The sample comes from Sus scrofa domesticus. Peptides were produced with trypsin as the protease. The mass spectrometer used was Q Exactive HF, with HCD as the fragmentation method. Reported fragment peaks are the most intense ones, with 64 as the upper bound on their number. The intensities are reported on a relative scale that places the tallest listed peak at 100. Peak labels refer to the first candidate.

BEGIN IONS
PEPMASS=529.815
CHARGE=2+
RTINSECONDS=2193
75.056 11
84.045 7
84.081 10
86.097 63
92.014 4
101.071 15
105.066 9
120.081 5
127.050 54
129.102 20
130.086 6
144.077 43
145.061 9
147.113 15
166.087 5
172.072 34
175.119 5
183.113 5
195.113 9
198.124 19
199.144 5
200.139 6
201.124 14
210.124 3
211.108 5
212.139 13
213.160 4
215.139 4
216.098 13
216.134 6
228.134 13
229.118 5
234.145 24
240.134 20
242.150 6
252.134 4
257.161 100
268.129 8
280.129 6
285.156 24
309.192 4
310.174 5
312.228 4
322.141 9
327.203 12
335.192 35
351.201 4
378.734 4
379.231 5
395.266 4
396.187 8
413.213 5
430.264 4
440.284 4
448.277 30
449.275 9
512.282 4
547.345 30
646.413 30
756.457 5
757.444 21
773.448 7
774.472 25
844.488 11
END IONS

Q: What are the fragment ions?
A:
  147.113 y1 +K
  234.145 y2 +S
  335.192 y3 +T
  448.277 y4 +L
  547.345 y5 +V
  646.413 y6 +V
  774.472 y7 +Q
  172.072 b1 +[+57.0215]-N
  285.156 b2 +L
  413.213 b3 +Q
  512.282 b4 +V
  129.102 y1-H2O
  130.086 y1-NH3
  216.134 y2-H2O
  430.264 y4-H2O
  756.457 y7-H2O
  757.444 y7-NH3
  378.734 y7-H2O++
  379.231 y7-NH3++
  268.129 b2-NH3
  396.187 b3-NH3
  144.077 a1
  257.161 a2
  199.144 internal-VV
  200.139 internal-QV-CO
  213.160 internal-VL
  215.139 internal-LT
  228.134 internal-QV
  242.150 internal-LQ
  312.228 internal-VVL
  327.203 internal-QVV
  440.284 internal-LQVV
  84.045 Q-NH3 immonium
  84.081 K-NH3 immonium
  86.097 L/I immonium
  101.071 Q immonium

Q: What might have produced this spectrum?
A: [+57.0215]-NLQVVLTSK
Estimated probability: 85%

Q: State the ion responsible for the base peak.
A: m/z 257.161 is a2: the first 2 residues (NL), charge 1+, minus CO.

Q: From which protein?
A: Collagen alpha-3(VI) chain (COL6A3, A0A8D0XST9), residues 2474 to 2482 (not unique: other genes encoding it, 50).

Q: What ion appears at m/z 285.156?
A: Assignment for m/z 285.156: b2, i.e. the first 2 residues (NL), charge 1+.

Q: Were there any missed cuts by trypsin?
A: No site was missed.